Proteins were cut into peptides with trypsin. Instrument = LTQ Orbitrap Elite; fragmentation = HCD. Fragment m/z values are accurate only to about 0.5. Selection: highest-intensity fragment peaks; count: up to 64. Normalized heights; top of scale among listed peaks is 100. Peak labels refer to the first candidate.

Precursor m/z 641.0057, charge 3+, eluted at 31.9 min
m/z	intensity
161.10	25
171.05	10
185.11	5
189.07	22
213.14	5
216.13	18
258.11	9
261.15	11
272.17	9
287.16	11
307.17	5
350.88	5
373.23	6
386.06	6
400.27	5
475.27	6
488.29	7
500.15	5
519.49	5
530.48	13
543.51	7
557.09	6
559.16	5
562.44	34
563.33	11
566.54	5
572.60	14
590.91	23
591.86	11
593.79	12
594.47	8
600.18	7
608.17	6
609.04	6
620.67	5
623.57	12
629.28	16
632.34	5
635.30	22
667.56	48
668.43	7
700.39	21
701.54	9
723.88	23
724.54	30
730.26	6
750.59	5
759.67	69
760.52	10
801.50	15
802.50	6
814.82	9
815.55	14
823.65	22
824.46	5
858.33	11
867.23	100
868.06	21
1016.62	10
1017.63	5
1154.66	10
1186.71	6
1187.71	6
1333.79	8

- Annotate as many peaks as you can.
  261.15 y2; 488.29 y4; 700.39 y6; 350.88 y6++; 801.50 y7; 1016.62 y9; 1186.71 y11; 593.79 y11++; 1333.79 y12; 667.56 y12++; 723.88 y13++; 759.67 y14++; 823.65 y15++; 867.23 y16++; 189.07 b2; 475.27 b5; 750.59 y14-H2O++; 171.05 b2-H2O; 258.11 b3-H2O; 386.06 b4-H2O; 161.10 a2; 635.30 parent-H2O+++; 701.54 y6 M+1; 802.50 y7 M+1; 1017.63 y9 M+1

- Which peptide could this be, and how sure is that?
  STSQAIFGLSKTPDQVNK
Confidence in the match: 99%
Alternatives: nothing close

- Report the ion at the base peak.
  That peak, m/z 867.23, is y16++: the last 16 residues (SQAIFGLSKTPDQVNK), charge 2+.